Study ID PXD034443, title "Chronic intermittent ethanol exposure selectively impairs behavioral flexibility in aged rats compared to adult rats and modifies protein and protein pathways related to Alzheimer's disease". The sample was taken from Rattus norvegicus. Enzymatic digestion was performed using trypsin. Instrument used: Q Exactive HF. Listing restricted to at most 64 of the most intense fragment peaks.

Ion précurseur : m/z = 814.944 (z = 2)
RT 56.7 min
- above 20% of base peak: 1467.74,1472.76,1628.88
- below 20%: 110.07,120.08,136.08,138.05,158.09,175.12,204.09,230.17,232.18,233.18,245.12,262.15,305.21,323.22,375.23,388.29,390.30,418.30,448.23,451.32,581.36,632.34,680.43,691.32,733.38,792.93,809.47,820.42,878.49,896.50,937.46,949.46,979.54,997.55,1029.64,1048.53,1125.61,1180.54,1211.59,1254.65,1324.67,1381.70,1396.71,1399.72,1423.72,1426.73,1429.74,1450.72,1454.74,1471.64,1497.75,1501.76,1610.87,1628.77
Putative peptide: [TMTpro]-LYVESTQELSR (99%)
Calculated mass: 1627.8742 Da
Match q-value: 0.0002
Source protein: Pleckstrin homology and RhoGEF domain containing G1 (Plekhg1, A0ABK0LJM1)
Position in protein: 945-955
Explained peaks:
m/z 136.08: imm(Y)
m/z 158.09: y1-NH3
m/z 175.12: y1
m/z 245.12: y2-NH3
m/z 262.15: y2
m/z 305.21: tag ion
m/z 375.23: y3
m/z 390.30: a1
m/z 418.30: b1
m/z 581.36: b2
m/z 632.34: y5
m/z 680.43: b3
m/z 733.38: y6
m/z 809.47: b4
m/z 820.42: y7
m/z 878.49: b5-H2O
m/z 896.50: b5
m/z 949.46: y8
m/z 979.54: b6-H2O
m/z 997.55: b6
m/z 1048.53: y9
m/z 1125.61: b7
m/z 1211.59: y10
m/z 1254.65: b8
m/z 1628.88: parent